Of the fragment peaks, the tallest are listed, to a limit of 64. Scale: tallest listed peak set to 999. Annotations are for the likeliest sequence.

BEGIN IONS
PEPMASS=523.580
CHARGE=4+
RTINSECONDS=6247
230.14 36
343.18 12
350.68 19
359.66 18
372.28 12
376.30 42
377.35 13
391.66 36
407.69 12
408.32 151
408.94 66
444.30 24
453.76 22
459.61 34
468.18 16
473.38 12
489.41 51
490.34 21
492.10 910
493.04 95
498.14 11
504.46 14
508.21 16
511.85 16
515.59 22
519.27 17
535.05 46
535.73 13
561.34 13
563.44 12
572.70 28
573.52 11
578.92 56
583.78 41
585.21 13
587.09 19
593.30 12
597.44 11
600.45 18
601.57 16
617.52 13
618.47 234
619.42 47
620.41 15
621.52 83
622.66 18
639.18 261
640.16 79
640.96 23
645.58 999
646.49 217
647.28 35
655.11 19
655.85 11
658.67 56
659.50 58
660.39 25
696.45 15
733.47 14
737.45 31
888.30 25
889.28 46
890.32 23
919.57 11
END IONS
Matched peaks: y1 = 376.30 | y1+i = 377.35 | b3(2+) = 408.32 | y2 = 489.41 | y2+i = 490.34 | b6(3+) = 492.10 | y3 = 618.47 | y3+i = 619.42 | y6(2+) = 639.18 | b6(2+) = 737.45
Best candidate: [+229.1629]-LK[+229.1629]DK[+229.1629]WDELK[+229.1629] (prob. 0.99)
PTMs: a TMT 6/10/11-plex tag on the N-terminus, a TMT 6/10/11-plex tag on K2, a TMT 6/10/11-plex tag on K4 and a TMT 6/10/11-plex tag on K9 | Molecular formula: C86[13C]16H167N17[15N]4O24 | Monoisotopic mass: 2090.2911 Da | Share of listed intensity explained: 40% | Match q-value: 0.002 | Measured neutral mass: 2090.291 Da | Residues whose order the peaks leave open: L1-D3, K4-D6

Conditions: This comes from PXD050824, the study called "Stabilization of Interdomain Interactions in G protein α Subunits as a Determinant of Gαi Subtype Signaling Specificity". The sample was taken from Homo sapiens. Proteins were cut into peptides with trypsin. Instrument: Orbitrap Fusion; fragmentation: CID. Fragment tolerance: 0.5 m/z.